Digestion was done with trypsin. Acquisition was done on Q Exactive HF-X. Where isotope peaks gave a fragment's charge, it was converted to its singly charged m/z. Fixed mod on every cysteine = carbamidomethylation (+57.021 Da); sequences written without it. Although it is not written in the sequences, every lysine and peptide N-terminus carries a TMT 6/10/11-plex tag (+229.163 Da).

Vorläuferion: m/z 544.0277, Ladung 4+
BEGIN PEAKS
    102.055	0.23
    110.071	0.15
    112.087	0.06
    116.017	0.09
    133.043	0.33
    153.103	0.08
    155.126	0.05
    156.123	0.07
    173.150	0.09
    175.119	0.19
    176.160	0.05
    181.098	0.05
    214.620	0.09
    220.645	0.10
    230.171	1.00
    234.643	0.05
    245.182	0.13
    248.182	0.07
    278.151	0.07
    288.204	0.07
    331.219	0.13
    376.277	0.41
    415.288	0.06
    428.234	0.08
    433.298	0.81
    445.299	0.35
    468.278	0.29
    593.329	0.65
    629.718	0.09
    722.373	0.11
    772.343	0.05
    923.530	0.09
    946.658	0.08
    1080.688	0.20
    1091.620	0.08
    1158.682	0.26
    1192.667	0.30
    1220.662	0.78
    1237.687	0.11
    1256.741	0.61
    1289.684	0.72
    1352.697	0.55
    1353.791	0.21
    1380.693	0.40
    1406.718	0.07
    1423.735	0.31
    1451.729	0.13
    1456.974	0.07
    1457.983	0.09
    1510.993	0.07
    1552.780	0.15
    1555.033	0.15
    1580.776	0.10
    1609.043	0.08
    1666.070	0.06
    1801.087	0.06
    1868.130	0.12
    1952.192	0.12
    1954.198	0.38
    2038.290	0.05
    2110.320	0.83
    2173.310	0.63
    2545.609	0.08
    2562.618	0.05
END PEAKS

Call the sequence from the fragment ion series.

The precursor's neutral mass is 2172.082 Da, given m/z 544.0277 and charge 4+.

y ladder (C-terminus first), start = water + proton (19.018):
y1 376.277: +357.259 = K(+229.16)
y2 433.298: +57.021 = G
y3 593.329: +160.031 = C(+57.02)
y4 722.373: +129.044 = E
The whole peptide (MH+) lies 1450.72 above the last y ion, matching an unresolved gap

For the b series, read from the N-terminus and start from a proton (1.007):
b1 331.219: +330.212 = T with the terminal +229.16
b2 468.278: +137.059 = H
b? 923.530: +455.252 = an unresolved gap
b? 1091.620: +168.090 = possibly A + P
b? 1220.662: +129.042 = E
b? 1380.693: +160.031 = C(+57.02)
b? 1451.729: +71.036 = A
b? 1580.776: +129.047 = E
Last b -> MH+ - H2O (whole peptide): 574.30 = an unresolved gap

These singly charged ions give only part of the sequence: TH[455.252][168.090]ECAECGK.

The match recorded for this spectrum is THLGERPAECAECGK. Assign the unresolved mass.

Gap 455.252 -> LGER (455.249)
Gap 168.090 -> PA (168.090)
Total: 2172.082 Da calculated, 2172.082 Da from the precursor.

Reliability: very strong, 99%
Ion assignments:
- y1, 376.277
- y2, 433.298
- y3, 593.329
- y4, 722.373
- b1, 331.219
- b2, 468.278
- b2++, 234.643
- b6, 923.530
- b8, 1091.620
- b9, 1220.662
- b10, 1380.693
- b11, 1451.729
- b12, 1580.776
- y2-H2O, 415.288
- a9, 1192.667
- a10, 1352.697
- a11, 1423.735
- a12, 1552.780
- Imm-E, 102.055
- Imm-H, 110.071
- Imm-R-NH3, 112.087
- Imm-C(cam), 133.043
- cleaved tag, 230.171